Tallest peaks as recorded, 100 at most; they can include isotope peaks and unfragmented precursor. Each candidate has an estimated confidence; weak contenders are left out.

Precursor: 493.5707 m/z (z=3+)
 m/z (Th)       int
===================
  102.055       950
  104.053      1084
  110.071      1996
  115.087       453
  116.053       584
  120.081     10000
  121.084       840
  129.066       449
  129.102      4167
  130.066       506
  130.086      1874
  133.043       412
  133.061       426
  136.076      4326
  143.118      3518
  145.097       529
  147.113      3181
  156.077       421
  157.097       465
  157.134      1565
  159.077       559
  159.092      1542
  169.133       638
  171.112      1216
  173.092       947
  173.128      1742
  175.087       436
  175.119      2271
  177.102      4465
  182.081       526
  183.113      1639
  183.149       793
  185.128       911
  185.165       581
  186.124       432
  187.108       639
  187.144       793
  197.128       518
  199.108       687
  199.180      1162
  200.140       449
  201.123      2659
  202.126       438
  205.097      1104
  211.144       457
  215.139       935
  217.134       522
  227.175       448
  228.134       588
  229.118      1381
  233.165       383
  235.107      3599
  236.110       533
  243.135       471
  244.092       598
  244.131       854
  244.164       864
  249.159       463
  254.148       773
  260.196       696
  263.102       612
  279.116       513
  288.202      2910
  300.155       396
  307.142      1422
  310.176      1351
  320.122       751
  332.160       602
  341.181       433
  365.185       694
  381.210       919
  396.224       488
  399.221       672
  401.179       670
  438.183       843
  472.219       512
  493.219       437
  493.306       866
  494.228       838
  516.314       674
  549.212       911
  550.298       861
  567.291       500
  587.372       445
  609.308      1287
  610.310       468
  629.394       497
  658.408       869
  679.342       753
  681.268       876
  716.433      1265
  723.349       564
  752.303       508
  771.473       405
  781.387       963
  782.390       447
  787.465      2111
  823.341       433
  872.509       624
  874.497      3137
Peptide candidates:
#1 GLTAAIEAADQMC(cam)K (confidence 99%)
Formula: C60H103N17O22S2; Monoisotopic mass: 1477.6905 Da; Mass error: -0.2 ppm; Explained intensity: 21%; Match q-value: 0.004; Residues the ladder does not order: G1-L2, T3-E7, D10-Q11
Peak annotations: 102.055 (immonium E), 104.053 (immonium M), 129.102 (y1-H2O), 130.086 (y1-NH3), 133.043 (immonium C(cam)), 143.118 (a2), 147.113 (y1), 171.112 (b2), 244.164 (a3), 254.148 (b3-H2O), 307.142 (y2), 396.224 (b5-H2O), 438.183 (y3), 549.212 (y4-NH3), 681.268 (y5), 752.303 (y6), 823.341 (y7)

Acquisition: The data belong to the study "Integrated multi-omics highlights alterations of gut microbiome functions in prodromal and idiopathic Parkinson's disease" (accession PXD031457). The sample: organism: human gut metagenome; material: feces. The enzyme used for digestion was trypsin. MS used: Q Exactive HF.